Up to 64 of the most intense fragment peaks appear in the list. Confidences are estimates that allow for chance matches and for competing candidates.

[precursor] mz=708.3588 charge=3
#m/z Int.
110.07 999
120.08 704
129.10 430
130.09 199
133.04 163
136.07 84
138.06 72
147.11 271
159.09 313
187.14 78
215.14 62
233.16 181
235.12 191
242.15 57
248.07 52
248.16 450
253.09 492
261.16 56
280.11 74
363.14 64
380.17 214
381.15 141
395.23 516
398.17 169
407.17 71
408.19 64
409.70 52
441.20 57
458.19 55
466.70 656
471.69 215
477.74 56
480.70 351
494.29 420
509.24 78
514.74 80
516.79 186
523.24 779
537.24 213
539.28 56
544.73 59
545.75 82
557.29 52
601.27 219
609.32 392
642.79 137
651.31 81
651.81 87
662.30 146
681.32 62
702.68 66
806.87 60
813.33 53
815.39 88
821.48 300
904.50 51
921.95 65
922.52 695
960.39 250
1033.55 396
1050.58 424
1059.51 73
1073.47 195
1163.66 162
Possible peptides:
- HDQKGSC(+57.02)FIQTLVDVFTK: 0.99
PTMs: carbamidomethylation on C7 | Monoisotopic mass: 2122.0517 Da | Explained intensity: 73% | Bond coverage: 13 of 17 | Protein: Caspase-14 (CASP14, P31944) | Protein positions: 180-197 | Taxon: Homo sapiens | Neutral mass: 2122.055 Da | Residues whose order the peaks leave open: H1-D2, G5-C7, L12-V13
Peak identities:
110.07	H immonium
120.08	F immonium
129.10	y1-H2O
130.09	y1-NH3
133.04	C(cam) immonium
147.11	y1
187.14	internal TL-CO
215.14	internal TL
233.16	internal FI-CO
242.15	internal IQ
248.07	internal SC(+57.02)
248.16	y2
253.09	b2
261.16	internal FI
363.14	b3-H2O
381.15	b3
395.23	y3
407.17	b7 2+
471.69	b8-H2O 2+
480.70	b8 2+
494.29	y4
509.24	b4
516.79	y9-H2O 2+
537.24	b9 2+
601.27	b10 2+
609.32	y5
642.79	b11-H2O 2+
702.68	precursor-NH3 3+
806.87	b14-NH3 2+
813.33	b7
815.39	b14 2+
821.48	y7
922.52	y8
960.39	b8
1033.55	y9-NH3
1050.58	y9
1073.47	b9
1163.66	y10

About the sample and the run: The sample is from Homo sapiens. Recorded for this sample: material: urine; clinical group: healthy; extract: protein fraction (ultrafiltration retentate, digested); fraction: fraction 7-9; method: LC-MS/MS, Q Exactive. These are HCD spectra.